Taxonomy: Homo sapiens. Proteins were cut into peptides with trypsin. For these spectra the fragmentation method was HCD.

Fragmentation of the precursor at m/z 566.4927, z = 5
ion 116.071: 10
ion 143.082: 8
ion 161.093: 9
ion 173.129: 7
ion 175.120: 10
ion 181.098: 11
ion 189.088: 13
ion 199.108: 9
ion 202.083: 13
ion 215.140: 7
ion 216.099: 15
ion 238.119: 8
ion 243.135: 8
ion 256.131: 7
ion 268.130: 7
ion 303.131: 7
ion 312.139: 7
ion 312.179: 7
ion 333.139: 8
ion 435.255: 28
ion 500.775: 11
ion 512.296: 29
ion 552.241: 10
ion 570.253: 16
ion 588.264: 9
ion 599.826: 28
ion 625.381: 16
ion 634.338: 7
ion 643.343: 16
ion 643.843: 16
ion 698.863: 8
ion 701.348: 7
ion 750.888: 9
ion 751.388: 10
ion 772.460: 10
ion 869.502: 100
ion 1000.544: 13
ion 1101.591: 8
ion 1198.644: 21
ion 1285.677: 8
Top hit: STGSPASLASNLEISQSPTMPFLSLHR - firm
Share of listed intensity explained: 89% | From protein: TIR domain-containing adapter molecule 1 (TICAM1, Q8IUC6) | Order not fixed by the main ion series: S1-T2, G3-S4, P5-S7, A9-I14, S15-Q16, P21-F22, S24-L25
Ion assignments: 161.09 a2, 175.12 y1, 181.10 int PT-18, 189.09 b2, 199.11 int PT, 202.08 int SN, 215.14 int LE-28, 216.10 int SQ, 238.12 int SPA-18, 243.14 int LE, 256.13 int SPA, 303.13 int SQS, 312.18 y2, 333.14 b4, 435.26 y7^2, 500.78 y8^2, 512.30 y4, 570.25 b7-18, 588.26 b7, 599.83 y10^2, 625.38 y5, 634.34 y11-18^2, 643.34 y11^2, 643.84 y11^2+i, 698.86 y12-17^2, 701.35 b8, 750.89 y13^2, 751.39 y13^2+i, 869.50 y7, 1000.54 y8, 1101.59 y9, 1198.64 y10, 1285.68 y11